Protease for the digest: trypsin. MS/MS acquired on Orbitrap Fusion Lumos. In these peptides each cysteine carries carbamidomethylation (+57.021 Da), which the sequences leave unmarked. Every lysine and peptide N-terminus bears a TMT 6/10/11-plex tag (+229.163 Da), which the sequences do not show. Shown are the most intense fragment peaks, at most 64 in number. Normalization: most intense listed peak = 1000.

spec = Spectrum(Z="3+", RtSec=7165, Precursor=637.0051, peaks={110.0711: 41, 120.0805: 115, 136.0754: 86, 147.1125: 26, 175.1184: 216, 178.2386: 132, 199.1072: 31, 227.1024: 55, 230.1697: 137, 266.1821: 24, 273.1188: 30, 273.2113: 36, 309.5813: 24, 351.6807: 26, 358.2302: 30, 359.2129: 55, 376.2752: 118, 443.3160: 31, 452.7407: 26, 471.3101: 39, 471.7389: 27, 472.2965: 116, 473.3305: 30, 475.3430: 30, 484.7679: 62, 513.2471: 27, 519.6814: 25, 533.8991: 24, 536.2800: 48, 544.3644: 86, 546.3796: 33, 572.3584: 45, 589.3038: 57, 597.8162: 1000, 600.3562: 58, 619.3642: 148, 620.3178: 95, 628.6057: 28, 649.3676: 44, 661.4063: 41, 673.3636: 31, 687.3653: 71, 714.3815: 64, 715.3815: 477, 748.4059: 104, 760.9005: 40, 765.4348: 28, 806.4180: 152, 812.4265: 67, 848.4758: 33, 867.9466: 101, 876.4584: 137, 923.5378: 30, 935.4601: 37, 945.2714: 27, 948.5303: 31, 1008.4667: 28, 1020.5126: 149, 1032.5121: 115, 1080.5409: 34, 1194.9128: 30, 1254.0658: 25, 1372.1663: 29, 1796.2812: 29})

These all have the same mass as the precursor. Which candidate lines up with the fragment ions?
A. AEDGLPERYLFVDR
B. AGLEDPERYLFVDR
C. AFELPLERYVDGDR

Option B, AGLEDPERYLFVDR.

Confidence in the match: near certain, 99%
Matched peaks: 175.12 = y1, 536.28 = y4, 649.37 = y5, 484.77 = y7++, 597.82 = y9++, 358.23 = b2, 471.31 = b3, 600.36 = b4, 715.38 = b5, 812.43 = b6, 687.37 = b10++, 760.90 = b11++, 867.95 = b13++, 273.12 = y2-NH3, 589.30 = y9-NH3++, 1080.54 = b8-NH3, 273.21 = a1, 443.32 = a3, 572.36 = a4, 199.11 = internal PE-CO, 227.10 = internal PE, 806.42 = internal PERYLF, 120.08 = imm F, 136.08 = imm Y, 230.17 = whole tag